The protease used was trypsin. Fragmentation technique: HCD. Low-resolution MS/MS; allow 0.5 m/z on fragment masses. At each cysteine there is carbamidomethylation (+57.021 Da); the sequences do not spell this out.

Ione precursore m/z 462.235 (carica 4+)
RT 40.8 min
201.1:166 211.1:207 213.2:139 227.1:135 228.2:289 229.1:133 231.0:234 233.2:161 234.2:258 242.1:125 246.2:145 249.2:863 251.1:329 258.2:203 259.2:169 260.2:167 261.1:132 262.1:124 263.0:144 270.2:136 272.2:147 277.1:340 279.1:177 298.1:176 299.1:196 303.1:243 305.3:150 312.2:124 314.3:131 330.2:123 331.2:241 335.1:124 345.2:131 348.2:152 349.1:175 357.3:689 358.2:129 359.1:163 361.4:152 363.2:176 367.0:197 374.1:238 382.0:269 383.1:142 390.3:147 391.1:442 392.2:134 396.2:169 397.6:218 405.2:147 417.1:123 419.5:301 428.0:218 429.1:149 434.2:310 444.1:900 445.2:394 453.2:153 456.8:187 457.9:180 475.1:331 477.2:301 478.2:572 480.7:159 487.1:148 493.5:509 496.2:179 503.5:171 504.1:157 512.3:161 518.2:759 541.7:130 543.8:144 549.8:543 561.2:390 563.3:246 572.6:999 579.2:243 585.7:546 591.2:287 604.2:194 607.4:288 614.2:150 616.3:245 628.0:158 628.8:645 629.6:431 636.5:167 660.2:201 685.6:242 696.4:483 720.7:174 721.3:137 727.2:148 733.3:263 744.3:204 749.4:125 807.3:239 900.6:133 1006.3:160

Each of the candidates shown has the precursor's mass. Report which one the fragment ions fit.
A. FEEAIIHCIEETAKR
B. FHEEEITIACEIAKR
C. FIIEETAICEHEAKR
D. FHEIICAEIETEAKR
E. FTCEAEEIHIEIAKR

Candidate A.

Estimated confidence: secure, 99%
Fragment matches: y9^2 at 572.6, a2 at 249.2, y10^2 at 628.8, b2 at 277.1, y4 at 475.1, b4 at 477.2, y6 at 733.3, y2 at 303.1, y11^2 at 685.6, y3 at 374.1, y5 at 604.2